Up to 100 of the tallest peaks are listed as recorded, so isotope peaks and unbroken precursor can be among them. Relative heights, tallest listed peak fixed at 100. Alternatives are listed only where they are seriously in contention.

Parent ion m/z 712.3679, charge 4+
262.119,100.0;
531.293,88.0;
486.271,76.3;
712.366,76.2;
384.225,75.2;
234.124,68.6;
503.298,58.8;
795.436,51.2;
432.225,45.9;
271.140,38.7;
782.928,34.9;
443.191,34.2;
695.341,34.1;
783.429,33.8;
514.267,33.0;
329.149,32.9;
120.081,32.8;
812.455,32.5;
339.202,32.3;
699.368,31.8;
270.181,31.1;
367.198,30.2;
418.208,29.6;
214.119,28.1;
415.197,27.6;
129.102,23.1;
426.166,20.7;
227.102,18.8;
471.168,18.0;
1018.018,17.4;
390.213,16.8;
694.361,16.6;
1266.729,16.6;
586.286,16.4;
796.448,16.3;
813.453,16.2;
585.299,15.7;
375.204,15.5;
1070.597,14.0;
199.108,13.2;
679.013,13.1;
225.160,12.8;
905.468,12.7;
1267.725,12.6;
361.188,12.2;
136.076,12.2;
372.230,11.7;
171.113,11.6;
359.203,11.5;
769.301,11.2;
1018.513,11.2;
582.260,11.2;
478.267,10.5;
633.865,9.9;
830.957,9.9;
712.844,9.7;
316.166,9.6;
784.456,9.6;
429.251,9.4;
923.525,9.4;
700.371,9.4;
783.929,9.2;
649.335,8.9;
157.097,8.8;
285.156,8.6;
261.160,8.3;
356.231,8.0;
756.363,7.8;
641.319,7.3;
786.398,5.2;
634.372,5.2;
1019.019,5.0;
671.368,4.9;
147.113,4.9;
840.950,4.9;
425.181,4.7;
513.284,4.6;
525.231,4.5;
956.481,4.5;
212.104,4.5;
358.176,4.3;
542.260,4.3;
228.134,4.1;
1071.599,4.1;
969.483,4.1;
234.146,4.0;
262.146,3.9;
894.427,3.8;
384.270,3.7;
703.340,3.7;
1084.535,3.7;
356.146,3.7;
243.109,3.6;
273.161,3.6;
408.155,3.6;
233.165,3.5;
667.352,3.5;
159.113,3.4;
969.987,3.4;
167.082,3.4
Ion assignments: y2 +SR at 262.15 | y3 +P at 359.20 | y5 +PE at 585.30 | y7 +PL at 795.44 | y8 +K at 923.53 | y9 +F at 1070.60 | y11 +PV at 1266.73 | y11^2+ at 633.87 | y14^2+ +PSN at 782.93 | y17^2+ +EED at 969.48 | y18^2+ +P at 1018.02 | y18^3+ at 679.01 | b6 at 586.29 | b7 +L at 699.37 | b8 +L at 812.46 | a7 at 671.37 | a8 at 784.46 | prec^4+ at 712.37 | immonium F at 120.08 | y11^2+ M+1 at 634.37 | b7 M+1 at 700.37 | y14^2+ M+1 at 783.43 | y14^2+ M+2 at 783.93 | b8 M+1 at 813.45 | y17^2+ M+1 at 969.99 | y18^2+ M+1 at 1018.51 | y18^2+ M+2 at 1019.02 | y9 M+1 at 1071.60 | y11 M+1 at 1267.73
Candidates:
* KAAGEELLPEEDPSNPVFKPLPEPSR: 99%
Modified residues: none
Formula: C127H200N32O42
Theoretical neutral mass: 2845.4498 Da
Matched intensity: 28%
Bonds covered: 12 of 25
Organism: Solanum lycopersicum
Precursor neutral mass: 2845.442 Da

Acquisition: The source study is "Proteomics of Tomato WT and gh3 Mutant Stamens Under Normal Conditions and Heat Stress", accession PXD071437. Sample organism: Solanum lycopersicum. Conditions of this sample: strain: Micro-Tom; material: stamens from 10 mm floral buds. Proteins were cut into peptides with trypsin. Data were collected on Q Exactive.